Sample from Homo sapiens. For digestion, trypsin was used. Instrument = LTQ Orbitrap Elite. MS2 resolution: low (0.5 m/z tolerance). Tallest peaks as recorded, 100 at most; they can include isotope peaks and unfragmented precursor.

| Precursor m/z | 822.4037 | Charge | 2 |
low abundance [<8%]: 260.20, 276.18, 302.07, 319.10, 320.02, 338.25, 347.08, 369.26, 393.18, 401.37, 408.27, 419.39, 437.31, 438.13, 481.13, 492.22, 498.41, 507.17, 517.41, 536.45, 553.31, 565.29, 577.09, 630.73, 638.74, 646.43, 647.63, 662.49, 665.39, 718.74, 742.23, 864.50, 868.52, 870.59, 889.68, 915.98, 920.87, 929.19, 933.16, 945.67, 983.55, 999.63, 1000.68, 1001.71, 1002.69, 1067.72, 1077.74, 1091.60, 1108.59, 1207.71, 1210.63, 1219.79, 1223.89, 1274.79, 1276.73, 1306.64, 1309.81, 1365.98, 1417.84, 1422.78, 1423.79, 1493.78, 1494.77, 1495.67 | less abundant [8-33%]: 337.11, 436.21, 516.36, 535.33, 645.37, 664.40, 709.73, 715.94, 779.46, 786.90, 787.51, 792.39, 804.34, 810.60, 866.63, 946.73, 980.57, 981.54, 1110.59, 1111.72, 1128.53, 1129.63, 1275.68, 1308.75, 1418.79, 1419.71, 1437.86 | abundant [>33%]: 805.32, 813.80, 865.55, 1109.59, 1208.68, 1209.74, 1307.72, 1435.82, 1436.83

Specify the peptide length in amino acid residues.
14 residues long.

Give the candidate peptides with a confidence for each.
- AHQVVEDGYEFFAK[Label:2H(4)], secure

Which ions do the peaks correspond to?
y3 at 369.26, y4 at 516.36, y5 at 645.37, y7 at 865.55, y8 at 980.57, y9 at 1109.59, y10 at 1208.68, y11 at 1307.72, y12 at 1435.82, y13++ at 786.90, b3 at 337.11, b4 at 436.21, b5 at 535.33, b6 at 664.40, b7 at 779.46, b9 at 999.63, b10 at 1128.53, b11 at 1275.68, b12 at 1422.78, b13 at 1493.78, y4-H2O at 498.41, y9-H2O at 1091.60, y12-H2O at 1417.84, y12-NH3 at 1418.79, a4 at 408.27, prec-H2O++ at 813.80, b4 isotope at 437.31, b5 isotope at 536.45, b6 isotope at 665.39, y7 isotope at 866.63, b9 isotope at 1000.68, b10 isotope at 1129.63, y10 isotope at 1209.74, b11 isotope at 1276.73, y11 isotope at 1308.75, y12-NH3 isotope at 1419.71, b12 isotope at 1423.79, y12 isotope at 1436.83, b13 isotope at 1494.77

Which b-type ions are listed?
b3, b4, b5, b6, b7, b9, b10, b11, b12 and b13.